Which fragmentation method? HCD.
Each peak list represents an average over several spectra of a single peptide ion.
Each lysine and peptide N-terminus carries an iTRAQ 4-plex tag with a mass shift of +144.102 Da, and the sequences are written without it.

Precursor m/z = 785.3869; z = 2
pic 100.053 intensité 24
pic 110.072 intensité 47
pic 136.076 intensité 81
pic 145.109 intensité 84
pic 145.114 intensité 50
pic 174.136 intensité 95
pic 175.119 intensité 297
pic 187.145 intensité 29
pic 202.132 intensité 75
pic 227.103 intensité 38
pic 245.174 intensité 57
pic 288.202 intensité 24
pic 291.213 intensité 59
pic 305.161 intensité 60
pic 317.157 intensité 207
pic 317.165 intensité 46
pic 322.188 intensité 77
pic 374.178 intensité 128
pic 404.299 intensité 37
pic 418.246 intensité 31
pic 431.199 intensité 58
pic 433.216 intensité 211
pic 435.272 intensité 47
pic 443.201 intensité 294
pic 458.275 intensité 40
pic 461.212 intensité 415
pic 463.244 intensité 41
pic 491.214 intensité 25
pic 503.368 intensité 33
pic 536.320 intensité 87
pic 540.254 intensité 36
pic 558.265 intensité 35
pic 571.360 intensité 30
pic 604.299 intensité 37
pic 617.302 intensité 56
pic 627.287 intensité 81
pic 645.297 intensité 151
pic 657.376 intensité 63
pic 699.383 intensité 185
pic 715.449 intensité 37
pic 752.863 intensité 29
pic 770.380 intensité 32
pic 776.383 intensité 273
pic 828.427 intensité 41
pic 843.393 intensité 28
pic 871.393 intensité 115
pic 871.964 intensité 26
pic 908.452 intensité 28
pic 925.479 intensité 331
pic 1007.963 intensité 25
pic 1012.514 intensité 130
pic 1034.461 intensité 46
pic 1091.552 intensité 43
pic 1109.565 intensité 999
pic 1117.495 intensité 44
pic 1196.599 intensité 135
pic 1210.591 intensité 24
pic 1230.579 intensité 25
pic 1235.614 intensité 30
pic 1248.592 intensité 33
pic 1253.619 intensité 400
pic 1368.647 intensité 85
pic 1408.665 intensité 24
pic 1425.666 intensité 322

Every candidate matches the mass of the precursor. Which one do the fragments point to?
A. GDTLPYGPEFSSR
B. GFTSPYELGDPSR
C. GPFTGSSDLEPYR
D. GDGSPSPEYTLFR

Candidate D. Matched b and y fragment ions: 6 for A, 3 for B, 4 for C and 22 for D.

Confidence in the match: confident, 99%
Explained peaks:
* 136.076 = imm Y
* 145.109 = cleaved tag
* 174.136 = a1
* 175.119 = y1
* 202.132 = b1
* 227.103 = int PE
* 305.161 = y2-17
* 317.157 = b2
* 322.188 = y2
* 374.178 = b3
* 418.246 = y3-17
* 433.216 = a4
* 435.272 = y3
* 443.201 = b4-18
* 461.212 = b4
* 463.244 = y7(2+)
* 491.214 = int PEYT
* 536.320 = y4
* 540.254 = b5-18
* 558.265 = b5
* 604.299 = int PEYTL
* 617.302 = a6
* 645.297 = b6
* 699.383 = y5
* 776.383 = precursor-18(2+)
* 828.427 = y6
* 843.393 = a8
* 871.393 = b8
* 908.452 = y7-17
* 925.479 = y7
* 1012.514 = y8
* 1034.461 = b9
* 1091.552 = y9-18
* 1109.565 = y9
* 1117.495 = b10-18
* 1196.599 = y10
* 1230.579 = b11-18
* 1235.614 = y11-18
* 1248.592 = b11
* 1253.619 = y11
* 1368.647 = y12